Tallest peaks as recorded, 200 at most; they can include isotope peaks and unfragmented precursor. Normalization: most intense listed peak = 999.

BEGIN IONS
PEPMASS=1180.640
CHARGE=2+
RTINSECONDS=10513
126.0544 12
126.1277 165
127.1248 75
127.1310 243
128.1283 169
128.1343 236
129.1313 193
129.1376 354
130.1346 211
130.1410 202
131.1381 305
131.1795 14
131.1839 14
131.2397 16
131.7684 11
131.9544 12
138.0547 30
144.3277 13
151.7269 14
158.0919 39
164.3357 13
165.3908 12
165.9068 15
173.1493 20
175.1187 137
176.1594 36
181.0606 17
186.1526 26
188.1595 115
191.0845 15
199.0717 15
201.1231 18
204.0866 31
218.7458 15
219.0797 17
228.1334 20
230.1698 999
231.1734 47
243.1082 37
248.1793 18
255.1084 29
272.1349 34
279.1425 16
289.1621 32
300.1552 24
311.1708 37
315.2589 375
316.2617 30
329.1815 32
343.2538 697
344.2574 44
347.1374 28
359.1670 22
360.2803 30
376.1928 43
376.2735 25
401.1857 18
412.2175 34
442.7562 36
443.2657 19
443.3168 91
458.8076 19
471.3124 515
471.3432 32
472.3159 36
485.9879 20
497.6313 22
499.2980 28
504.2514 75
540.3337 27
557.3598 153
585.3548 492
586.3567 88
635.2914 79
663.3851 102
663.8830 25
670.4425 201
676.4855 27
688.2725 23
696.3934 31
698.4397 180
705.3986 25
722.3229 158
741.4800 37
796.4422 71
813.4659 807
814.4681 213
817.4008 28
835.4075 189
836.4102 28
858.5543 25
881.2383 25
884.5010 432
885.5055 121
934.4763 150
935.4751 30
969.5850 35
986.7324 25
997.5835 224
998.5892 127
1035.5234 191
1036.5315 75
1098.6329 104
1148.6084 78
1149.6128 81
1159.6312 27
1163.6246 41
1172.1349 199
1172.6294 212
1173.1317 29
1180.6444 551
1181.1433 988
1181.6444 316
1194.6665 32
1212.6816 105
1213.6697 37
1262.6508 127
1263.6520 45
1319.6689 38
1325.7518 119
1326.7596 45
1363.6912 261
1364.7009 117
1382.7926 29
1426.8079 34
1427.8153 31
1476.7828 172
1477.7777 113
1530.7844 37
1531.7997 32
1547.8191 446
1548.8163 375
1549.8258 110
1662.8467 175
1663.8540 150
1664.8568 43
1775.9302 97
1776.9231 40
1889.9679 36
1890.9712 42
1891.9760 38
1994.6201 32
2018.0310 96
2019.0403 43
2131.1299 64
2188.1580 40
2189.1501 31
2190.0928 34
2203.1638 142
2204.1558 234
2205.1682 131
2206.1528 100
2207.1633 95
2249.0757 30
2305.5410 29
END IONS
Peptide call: (tmt)-LQNLDALTNLTVLSMQSNR
Match confidence: 0.99
Could also be: nothing close
Molecular formula: C97[13C]4H175N28[15N]O33S; Theoretical neutral mass: 2359.2732 Da; Intensity explained: 87%; Bonds covered: 18 of 18; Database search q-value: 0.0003; Protein's organism: Homo sapiens; Measured neutral mass: 2359.265 Da; Order not shown by the fragments: none
Fragment annotation: 175.12 y1, 289.16 y2, 376.19 y3, 504.25 y4, 635.29 y5, 722.32 y6, 835.41 y7, 934.48 y8, 1035.52 y9, 1148.61 y10, 1262.65 y11, 1363.69 y12, 1476.78 y13, 1547.82 y14, 1662.85 y15, 1775.93 y16, 1889.97 y17, 2018.03 y18, 343.25 b1, 471.31 b2, 585.35 b3, 698.44 b4, 813.47 b5, 884.50 b6, 997.58 b7, 1098.63 b8, 1212.68 b9, 1325.75 b10, 1426.81 b11, 158.09 y1-NH3, 272.13 y2-NH3, 359.17 y3-NH3, 817.40 y7-H2O, 1530.78 y14-NH3, 796.44 b5-NH3, 1194.67 b9-H2O, 315.26 a1, 443.32 a2, 557.36 a3, 670.44 a4, 969.59 a7, 1172.13 precursor-NH3^2+, 1180.64 precursor^2+, 191.08 int(SM-CO), 201.12 int(TV), 219.08 int(SM), 228.13 int(NL), 243.11 int(QN), 300.16 int(LDA), 311.17 int(LTN-H2O), 329.18 int(LTN), 347.14 int(SMQ), 230.17 intact tag, 126.13 tag reporter, 127.12 tag reporter, 127.13 tag reporter, 128.13 tag reporter, 128.13 tag reporter, 129.13 tag reporter, 129.14 tag reporter, 130.13 tag reporter, 130.14 tag reporter, 131.14 tag reporter, 231.17 intact tag M+1, 316.26 a1 M+1, 344.26 b1 M+1, 472.32 b2 M+1, 586.36 b3 M+1, 814.47 b5 M+1, 836.41 y7 M+1, 885.51 b6 M+1, 935.48 y8 M+1, 998.59 b7 M+1, 1036.53 y9 M+1, 1149.61 y10 M+1, 1172.63 precursor-NH3^2+ M+1, 1173.13 precursor-NH3^2+ M+2, 1181.14 precursor^2+ M+1, 1181.64 precursor^2+ M+2, 1263.65 y11 M+1, 1326.76 b10 M+1, 1364.70 y12 M+1, 1427.82 b11 M+1, 1477.78 y13 M+1, 1531.80 y14-NH3 M+1, 1548.82 y14 M+1, 1549.83 y14 M+2, 1663.85 y15 M+1, 1664.86 y15 M+2, 1776.92 y16 M+1, 1890.97 y17 M+1, 1891.98 y17 M+2, 2019.04 y18 M+1

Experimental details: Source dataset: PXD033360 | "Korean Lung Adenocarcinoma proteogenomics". Derived from Homo sapiens. The proteins underwent trypsin digestion. Instrument: Q Exactive; fragmentation: HCD.